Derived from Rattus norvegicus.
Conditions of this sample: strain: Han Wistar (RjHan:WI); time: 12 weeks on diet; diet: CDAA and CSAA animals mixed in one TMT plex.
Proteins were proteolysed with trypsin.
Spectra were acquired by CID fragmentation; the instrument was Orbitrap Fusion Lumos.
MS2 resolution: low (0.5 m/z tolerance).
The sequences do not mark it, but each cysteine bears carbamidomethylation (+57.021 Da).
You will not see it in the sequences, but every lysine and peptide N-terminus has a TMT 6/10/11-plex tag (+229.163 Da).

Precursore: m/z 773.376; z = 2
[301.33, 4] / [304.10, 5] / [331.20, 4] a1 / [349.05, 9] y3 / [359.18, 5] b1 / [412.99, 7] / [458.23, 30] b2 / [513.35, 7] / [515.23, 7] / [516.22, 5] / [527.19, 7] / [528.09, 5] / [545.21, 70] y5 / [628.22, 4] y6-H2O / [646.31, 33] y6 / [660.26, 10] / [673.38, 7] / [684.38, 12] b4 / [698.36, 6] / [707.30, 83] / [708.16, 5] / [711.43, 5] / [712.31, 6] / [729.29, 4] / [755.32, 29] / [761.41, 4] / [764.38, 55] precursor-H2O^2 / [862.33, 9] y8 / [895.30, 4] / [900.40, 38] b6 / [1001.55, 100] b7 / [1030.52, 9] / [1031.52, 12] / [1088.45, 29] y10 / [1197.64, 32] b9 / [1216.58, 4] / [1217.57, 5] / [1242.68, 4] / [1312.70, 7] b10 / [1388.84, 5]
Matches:
1. EVPESETPVDTN: 0.99
Mods: only the fixed ones
Molecular formula: C62[13C]4H105N14[15N]O27
Matched intensity: 64%
Backbone bonds with an ion: 7 of 11
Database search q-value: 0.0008
From protein: Beta-arrestin-1 (Arrb1, P29066)
Location: 364-375
Neutral mass: 1544.737 Da
Cleavage: one end was not made by the enzyme